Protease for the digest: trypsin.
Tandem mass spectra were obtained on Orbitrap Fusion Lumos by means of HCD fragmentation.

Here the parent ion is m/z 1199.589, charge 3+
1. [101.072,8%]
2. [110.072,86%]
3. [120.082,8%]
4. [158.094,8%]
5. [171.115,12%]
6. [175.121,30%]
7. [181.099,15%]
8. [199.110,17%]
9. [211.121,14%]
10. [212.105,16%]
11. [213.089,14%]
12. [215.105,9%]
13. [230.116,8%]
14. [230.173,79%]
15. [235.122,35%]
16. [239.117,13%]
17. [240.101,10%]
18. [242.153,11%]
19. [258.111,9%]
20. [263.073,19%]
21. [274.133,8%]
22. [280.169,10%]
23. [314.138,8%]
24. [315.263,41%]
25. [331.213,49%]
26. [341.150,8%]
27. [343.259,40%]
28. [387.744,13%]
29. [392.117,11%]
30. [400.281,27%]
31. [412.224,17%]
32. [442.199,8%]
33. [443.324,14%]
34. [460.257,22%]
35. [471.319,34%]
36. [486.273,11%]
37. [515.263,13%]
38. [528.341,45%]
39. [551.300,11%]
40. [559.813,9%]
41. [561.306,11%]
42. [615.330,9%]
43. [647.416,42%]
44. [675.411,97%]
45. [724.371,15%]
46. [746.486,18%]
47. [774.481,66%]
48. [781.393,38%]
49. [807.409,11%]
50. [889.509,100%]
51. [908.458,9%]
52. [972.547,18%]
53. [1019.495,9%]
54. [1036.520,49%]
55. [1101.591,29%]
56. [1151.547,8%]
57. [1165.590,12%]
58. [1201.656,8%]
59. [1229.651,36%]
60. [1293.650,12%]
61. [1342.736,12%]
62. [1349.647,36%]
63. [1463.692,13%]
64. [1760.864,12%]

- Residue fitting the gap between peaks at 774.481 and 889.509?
  With a residue mass of 115.027, aspartate (D) matches the gap of 115.028.

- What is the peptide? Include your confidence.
  * (tmt)-IGAGFVDM(ox)EQIQTHPTVNPTDQTM(ox)YTEGVR (confidence 0.99)

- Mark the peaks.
  * 101.07 = imm(Q)
* 110.07 = imm(H)
* 120.08 = imm(F)
* 158.09 = y1-NH3
* 171.12 = internal PT-CO
* 175.12 = y1
* 181.10 = internal PT-H2O
* 199.11 = internal PT
* 211.12 = internal TH-CO
* 212.11 = internal NP
* 215.11 = internal VD
* 230.12 = internal QT
* 230.17 = intact tag
* 235.12 = internal HP
* 239.12 = internal TH
* 240.10 = internal EQ-H2O
* 242.15 = internal QI
* 258.11 = internal EQ
* 263.07 = internal DM(ox)
* 314.14 = internal PTD
* 315.26 = a1
* 331.21 = y3
* 343.26 = b1
* 392.12 = internal DM(ox)E
* 400.28 = b2
* 412.22 = internal PTVN
* 442.20 = internal PTDQ
* 443.32 = a3
* 460.26 = y4
* 471.32 = b3
* 528.34 = b4
* 561.31 = y5
* 647.42 = a5
* 675.41 = b5
* 724.37 = y6
* 746.49 = a6
* 774.48 = b6
* 807.41 = y7-CH4SO
* 889.51 = b7
* 908.46 = y8-CH4SO
* 972.55 = b8-CH4SO
* 1036.52 = y9-CH4SO
* 1101.59 = b9-CH4SO
* 1151.55 = y10-CH4SO
* 1165.59 = b9
* 1229.65 = b10-CH4SO
* 1293.65 = b10
* 1342.74 = b11-CH4SO
* 1349.65 = y12-CH4SO
* 1463.69 = y13-CH4SO
* 1760.86 = y16-CH4SO

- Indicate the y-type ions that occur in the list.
  y1, y3, y4, y5 and y6.

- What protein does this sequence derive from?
  Urocanate reductase (Dhaf_4309, B8FUP4), residues 268 to 297.

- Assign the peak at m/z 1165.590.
  m/z 1165.590, ion b9, the first 9 residues (IGAGFVDME), charge 1+.